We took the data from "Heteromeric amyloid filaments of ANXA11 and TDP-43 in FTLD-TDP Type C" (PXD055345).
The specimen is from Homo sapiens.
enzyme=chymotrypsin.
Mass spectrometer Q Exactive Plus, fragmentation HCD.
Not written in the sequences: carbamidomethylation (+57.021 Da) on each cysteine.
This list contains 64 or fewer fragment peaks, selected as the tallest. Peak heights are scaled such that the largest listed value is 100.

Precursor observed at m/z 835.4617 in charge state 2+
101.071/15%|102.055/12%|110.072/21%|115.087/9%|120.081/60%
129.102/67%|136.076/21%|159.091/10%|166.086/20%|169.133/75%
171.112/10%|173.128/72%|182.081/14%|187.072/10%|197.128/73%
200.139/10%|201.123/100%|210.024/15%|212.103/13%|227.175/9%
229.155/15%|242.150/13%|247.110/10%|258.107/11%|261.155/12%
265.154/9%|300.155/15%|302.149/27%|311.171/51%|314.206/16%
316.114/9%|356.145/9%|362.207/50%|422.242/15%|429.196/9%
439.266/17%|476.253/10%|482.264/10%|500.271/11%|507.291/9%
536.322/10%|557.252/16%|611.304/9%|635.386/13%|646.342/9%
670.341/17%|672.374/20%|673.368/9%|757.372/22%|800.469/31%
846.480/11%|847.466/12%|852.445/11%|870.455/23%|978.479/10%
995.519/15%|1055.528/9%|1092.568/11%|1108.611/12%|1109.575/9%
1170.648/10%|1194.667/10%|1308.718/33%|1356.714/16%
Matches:
#1 SLLGEEQIKPVNPVF (near certain)
Formula: C77H124N18O23; Precursor error: +0.1 ppm; Backbone bonds with an ion: 10 of 14; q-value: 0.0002; Stretches of unproven order: S1-L2, G4-E5, E6-Q7, P10-V11
Identified fragments:
mz,ion
166.086,y1
265.154,y2
362.207,y3
476.253,y4
672.374,y6
800.469,y7
1170.648,y10
1356.714,y12
201.123,b2
314.206,b3
500.271,b5
757.372,b7
870.455,b8
1194.667,b11
1308.718,b12
670.341,y12-17^2+
482.264,b5-18
611.304,b6-18
852.445,b8-18
646.342,b12-17^2+
173.128,a2
169.133,internal PV-28
171.112,internal LG
187.072,internal GE
197.128,internal PV
212.103,internal NP
227.175,internal LL
242.150,internal QI
258.107,internal EQ
300.155,internal LGE
311.171,internal PVN
316.114,internal GEE
429.196,internal LGEE
439.266,internal KPVN
507.291,internal PVNPV
101.071,imm Q
102.055,imm E
120.081,imm F